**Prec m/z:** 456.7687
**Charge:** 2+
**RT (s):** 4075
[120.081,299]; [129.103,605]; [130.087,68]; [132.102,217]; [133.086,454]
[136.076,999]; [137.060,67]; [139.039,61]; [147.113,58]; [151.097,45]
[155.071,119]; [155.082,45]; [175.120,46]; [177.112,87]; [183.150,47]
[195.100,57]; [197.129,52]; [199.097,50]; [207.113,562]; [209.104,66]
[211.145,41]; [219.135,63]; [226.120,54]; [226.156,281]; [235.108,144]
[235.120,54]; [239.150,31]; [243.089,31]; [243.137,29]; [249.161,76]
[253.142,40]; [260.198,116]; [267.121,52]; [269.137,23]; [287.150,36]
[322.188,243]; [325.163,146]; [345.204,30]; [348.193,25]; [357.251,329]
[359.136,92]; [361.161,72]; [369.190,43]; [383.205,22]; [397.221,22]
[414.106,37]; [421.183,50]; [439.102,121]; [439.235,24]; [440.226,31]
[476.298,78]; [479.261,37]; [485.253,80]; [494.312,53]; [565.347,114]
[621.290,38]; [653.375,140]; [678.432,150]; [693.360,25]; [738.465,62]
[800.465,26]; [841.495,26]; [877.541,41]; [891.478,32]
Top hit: AYIAHPKL [99%]
Mods: none
Formula: C44H69N11O10
Calculated mass: 911.5229 Da
Error: -0.0 ppm
Bonds covered: 7 of 7
Protein: Large ribosomal subunit protein eL29 (RPL29, P47914)
Peak annotations: {"y(1)": 132.102, "immonium Y": 136.076, "a(2)": 207.113, "b(2)": 235.108, "y(2)": 260.198, "IAH internal": 322.188, "b(3)": 348.193, "y(3)": 357.251, "y(4)-H2O": 476.298, "YIAH internal": 485.253, "y(4)": 494.312, "y(5)": 565.347, "y(6)": 678.432, "y(7)": 841.495}

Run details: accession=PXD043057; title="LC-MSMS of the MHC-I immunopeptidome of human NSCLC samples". Species sampled: Homo sapiens. Conditions of this sample: material: lung tumor tissue; clinical group: non-small cell lung carcinoma; extract: MHC class I immunoprecipitation (W6/32), eluted peptides. Protease treatment was omitted before the peptides were measured. Mass spectrometer used: orbitrap.